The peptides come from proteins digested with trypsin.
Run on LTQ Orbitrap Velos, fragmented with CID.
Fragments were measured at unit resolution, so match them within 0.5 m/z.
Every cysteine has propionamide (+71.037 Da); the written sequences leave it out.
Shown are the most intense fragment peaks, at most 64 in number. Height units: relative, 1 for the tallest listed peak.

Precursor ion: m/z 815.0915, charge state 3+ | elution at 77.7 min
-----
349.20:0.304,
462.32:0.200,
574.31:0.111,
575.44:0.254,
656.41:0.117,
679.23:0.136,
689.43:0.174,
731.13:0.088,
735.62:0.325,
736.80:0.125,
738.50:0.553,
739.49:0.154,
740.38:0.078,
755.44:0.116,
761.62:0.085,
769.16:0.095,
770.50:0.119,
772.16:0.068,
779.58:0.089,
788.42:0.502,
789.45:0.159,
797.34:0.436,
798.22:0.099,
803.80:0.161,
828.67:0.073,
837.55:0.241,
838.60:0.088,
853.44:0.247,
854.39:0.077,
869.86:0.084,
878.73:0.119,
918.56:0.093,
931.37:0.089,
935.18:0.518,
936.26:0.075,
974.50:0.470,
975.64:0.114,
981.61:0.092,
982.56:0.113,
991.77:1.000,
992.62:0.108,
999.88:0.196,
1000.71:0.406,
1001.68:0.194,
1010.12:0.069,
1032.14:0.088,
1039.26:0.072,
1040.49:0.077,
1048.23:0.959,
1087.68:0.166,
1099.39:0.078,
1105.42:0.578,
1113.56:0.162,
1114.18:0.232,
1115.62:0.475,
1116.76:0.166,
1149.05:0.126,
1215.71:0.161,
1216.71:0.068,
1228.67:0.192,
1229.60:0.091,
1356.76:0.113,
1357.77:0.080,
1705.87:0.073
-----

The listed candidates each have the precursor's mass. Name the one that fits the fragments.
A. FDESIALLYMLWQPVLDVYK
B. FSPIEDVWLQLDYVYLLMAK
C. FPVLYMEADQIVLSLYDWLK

Chosen: B (FSPIEDVWLQLDYVYLLMAK).

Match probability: 0.99
Peak identities: 349.20 -> y3 +MAK, 462.32 -> y4 +L, 575.44 -> y5 +L, 738.50 -> y6 +Y, 837.55 -> y7 +V, 1000.71 -> y8 +Y, 1115.62 -> y9 +D, 1228.67 -> y10 +L, 1356.76 -> y11 +Q, 679.23 -> y11(2+), 735.62 -> y12(2+) +L, 828.67 -> y13(2+) +W, 999.88 -> y16(2+) +EDV, 1105.42 -> y18(2+) +PI, 574.31 -> b5, 689.43 -> b6 +D, 788.42 -> b7 +V, 974.50 -> b8 +W, 1087.68 -> b9 +L, 1215.71 -> b10 +Q, 803.80 -> b13(2+) +LDY, 1705.87 -> b14 +V, 853.44 -> b14(2+), 935.18 -> b15(2+) +Y, 991.77 -> b16(2+) +L, 1048.23 -> b17(2+) +L, 1113.56 -> b18(2+) +M, 770.50 -> b7-H2O, 1039.26 -> b17-H2O(2+), 982.56 -> y8-H2O or b16-H2O(2+), 1149.05 -> b19(2+) or y19(2+), 739.49 -> y6 13C, 789.45 -> b7 13C, 838.60 -> y7 13C, 975.64 -> b8 13C, 1001.68 -> y8 13C, 1116.76 -> y9 13C, 1216.71 -> b10 13C, 1229.60 -> y10 13C, 1357.77 -> y11 13C